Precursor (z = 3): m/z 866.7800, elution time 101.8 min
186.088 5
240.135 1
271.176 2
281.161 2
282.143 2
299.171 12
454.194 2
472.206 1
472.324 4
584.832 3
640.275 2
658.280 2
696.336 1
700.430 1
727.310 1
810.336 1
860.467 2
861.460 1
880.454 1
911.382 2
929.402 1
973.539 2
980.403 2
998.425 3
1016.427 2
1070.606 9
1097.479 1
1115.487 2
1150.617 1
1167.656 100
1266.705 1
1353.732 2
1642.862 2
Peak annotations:
mz,ion
472.324,y4
700.430,y6 +LD
860.467,y7 +C[+57.0215]
973.539,y8 +L
1070.606,y9 +P
1167.656,y10 +P
1266.705,y11 +V
1353.732,y12 +S
1642.862,y15 +STT
186.088,b2 +NA
299.171,b3 +L
1150.617,y10-NH3
281.161,b3-H2O
282.143,b3-NH3
271.176,a3
472.206,internal PDSAT
658.280,internal PDSATW
696.336,internal PPLC[+57.0215]LD
Peptide call: NALPDSATWSTTSVPPLC[+57.0215]LDALLR - highly likely
Mods: carbamidomethylation on C18
Error: +0.9 ppm
Explained intensity: 86%
Cleavages seen: 11 of 23
Measured neutral mass: 2597.318 Da
Residues the ladder does not order: N1-A2, P4-W9, S10-T12, L19-D20, A21-R24

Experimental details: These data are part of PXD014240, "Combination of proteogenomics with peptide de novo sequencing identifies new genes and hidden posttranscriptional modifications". This one is from Sordaria macrospora. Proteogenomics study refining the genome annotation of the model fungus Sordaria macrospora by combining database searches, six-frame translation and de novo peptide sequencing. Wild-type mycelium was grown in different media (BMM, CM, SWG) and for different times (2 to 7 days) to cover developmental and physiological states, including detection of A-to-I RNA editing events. The sample: strain: R19027 (wild type); genotype: wild type; genome: PRJNA391581; material: mycelium; time: 7 days; medium: BMM liquid medium; method: trypsin digestion, pH 8. Digestion: trypsin.